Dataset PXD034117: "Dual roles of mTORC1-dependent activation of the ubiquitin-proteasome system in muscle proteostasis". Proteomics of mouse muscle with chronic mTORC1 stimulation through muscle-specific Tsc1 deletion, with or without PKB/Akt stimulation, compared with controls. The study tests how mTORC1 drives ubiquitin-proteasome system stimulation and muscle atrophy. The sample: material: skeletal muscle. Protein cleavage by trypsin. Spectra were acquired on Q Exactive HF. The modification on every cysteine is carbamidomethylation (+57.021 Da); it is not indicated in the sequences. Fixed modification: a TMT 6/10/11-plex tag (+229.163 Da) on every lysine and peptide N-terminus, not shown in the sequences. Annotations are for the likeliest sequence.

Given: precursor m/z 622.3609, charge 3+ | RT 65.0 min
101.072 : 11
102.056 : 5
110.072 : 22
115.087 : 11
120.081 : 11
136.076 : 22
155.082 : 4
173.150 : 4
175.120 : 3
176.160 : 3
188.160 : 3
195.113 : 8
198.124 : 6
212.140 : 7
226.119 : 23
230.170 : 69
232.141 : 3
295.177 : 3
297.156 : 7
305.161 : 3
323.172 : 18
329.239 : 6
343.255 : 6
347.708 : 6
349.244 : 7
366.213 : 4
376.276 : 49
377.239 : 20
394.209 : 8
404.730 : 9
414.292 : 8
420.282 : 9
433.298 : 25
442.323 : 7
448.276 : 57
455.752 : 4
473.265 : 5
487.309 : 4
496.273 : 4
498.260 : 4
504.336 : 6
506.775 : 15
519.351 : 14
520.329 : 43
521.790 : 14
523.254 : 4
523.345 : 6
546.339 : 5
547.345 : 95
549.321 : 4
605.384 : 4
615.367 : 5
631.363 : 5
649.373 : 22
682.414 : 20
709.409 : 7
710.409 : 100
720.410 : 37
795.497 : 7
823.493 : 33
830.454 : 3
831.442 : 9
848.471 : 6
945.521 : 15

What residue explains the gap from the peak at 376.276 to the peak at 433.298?
The gap comes to 57.022. The residue that fits is glycine (G), residue mass 57.021.

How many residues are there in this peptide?
It contains 13 residues.

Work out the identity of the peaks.
376.276 y1 | 433.298 y2 | 520.329 y3 | 649.373 y4 | 720.410 y5 | 848.471 y6 | 945.521 y7 | 473.265 y7^2+ | 521.790 y8^2+ | 377.239 b1 | 448.276 b2 | 547.345 b3 | 710.409 b4 | 823.493 b5 | 631.363 y4-H2O | 830.454 y6-H2O | 831.442 y6-NH3 | 349.244 a1 | 420.282 a2 | 519.351 a3 | 682.414 a4 | 795.497 a5 | 195.113 int(PP) | 198.124 int(PQ-CO) | 226.119 int(PQ) | 297.156 int(PQA) | 323.172 int(PPQ) | 394.209 int(PPQA) | 523.254 int(PPQAE) | 101.072 Imm-Q | 102.056 Imm-E | 120.081 Imm-F | 136.076 Imm-Y | 230.170 tag ion

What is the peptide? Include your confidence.
1. FAVYLPPQAESGK [very high, 99%]